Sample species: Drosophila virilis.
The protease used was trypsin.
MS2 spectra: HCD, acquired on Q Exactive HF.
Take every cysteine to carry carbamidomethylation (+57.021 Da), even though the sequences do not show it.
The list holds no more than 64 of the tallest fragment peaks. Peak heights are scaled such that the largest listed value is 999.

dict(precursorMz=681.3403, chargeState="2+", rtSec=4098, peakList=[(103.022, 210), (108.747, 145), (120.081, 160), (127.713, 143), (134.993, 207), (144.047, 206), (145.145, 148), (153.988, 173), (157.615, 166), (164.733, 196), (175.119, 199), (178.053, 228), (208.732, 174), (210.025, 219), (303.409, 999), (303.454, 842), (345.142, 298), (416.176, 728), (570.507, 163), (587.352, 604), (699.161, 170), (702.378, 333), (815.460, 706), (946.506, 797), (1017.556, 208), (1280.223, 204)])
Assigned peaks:
y1: 175.12
y5: 587.35
y6: 702.38
y7: 815.46
y8: 946.51
y9: 1017.56
b3: 345.14
b4: 416.18
Top hit: [+42.0106]-STNAMIDLALDR
How sure: 99%
Alternatives: n/a
Mods: acetylation on the N-terminus; Theoretical neutral mass: 1360.6657 Da; Mass error: +0.3 ppm; Bonds covered: 6 of 11; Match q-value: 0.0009; Protein's organism: Drosophila virilis